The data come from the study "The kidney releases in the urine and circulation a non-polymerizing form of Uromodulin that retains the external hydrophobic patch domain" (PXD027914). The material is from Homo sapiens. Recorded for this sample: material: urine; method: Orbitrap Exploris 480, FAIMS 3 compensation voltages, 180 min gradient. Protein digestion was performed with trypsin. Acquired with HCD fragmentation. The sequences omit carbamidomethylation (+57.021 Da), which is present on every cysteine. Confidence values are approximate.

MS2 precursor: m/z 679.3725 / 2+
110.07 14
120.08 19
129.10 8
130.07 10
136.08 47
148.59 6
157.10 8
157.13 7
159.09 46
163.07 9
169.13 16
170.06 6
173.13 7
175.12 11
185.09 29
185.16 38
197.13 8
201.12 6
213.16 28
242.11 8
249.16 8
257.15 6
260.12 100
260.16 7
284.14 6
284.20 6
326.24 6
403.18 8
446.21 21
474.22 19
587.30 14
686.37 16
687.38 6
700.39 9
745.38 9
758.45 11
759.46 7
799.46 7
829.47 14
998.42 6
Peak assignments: 163.07 is y2+ +SG, 260.12 is y3+ +P, 446.21 is y4+ +W, 213.16 is b2+ +LV, 326.24 is b3+ +I, 686.37 is b7+, 799.46 is b8+ +L, 242.11 is y3-H2O+, 185.16 is a2+, 157.10 is PS-CO internal, 185.09 is PS internal, 284.14 is WP internal, 284.20 is VIA internal, 403.18 is SSDL internal, 159.09 is W immonium
Ranking:
* LVIASSDLIWPSG: high, 99%
Mods: none; Calculated monoisotopic mass: 1356.7289 Da; Error: +1.1 ppm; Intensity explained: 54%; From protein: Pro-epidermal growth factor (EGF, P01133); Observed mass: 1356.730 Da; Specificity: one end was not made by the enzyme; Residues the ladder does not order: L1-V2, A4-D7, S12-G13